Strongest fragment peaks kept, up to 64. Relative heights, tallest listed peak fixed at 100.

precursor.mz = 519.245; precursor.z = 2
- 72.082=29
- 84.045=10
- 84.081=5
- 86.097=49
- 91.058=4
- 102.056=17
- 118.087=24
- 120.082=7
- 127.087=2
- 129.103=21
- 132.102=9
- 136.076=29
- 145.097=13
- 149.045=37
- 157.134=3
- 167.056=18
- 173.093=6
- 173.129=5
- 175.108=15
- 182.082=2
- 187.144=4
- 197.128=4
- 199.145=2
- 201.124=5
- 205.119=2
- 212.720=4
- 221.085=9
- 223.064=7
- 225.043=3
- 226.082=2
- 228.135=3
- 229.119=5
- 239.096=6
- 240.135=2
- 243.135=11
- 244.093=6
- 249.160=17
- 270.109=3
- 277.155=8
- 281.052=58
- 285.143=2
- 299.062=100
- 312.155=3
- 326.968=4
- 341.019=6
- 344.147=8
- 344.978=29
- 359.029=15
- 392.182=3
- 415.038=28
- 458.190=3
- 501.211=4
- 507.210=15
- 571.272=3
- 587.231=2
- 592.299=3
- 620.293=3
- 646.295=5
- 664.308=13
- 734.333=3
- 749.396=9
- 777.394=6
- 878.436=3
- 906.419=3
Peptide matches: {"YLDDLNEGV": 0.99}
PTMs: none; Elemental formula: C45H68N10O18; Share of listed intensity explained: 32%; Backbone bonds with an ion: 7 of 8; Protein match: WASH complex subunit 5 (WASHC5, Q12768); Location: 112-120; Neutral mass: 1036.475 Da
Ion assignments:
118.087	y1+ +V
175.108	y2+ +G
277.155	b2+ +YL
392.182	b3+ +D
507.210	b4+ +D
620.293	b5+ +L
734.333	b6+ +N
249.160	a2+
592.299	a5+
344.147	internal LDD
458.190	internal DDLN
72.082	immonium V
84.045	immonium E-H2O
86.097	immonium L/I
102.056	immonium E
136.076	immonium Y

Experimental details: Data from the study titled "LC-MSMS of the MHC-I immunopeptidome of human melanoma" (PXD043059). Taxon: Homo sapiens. There was no protease digestion in this experiment. The instrument used was orbitrap.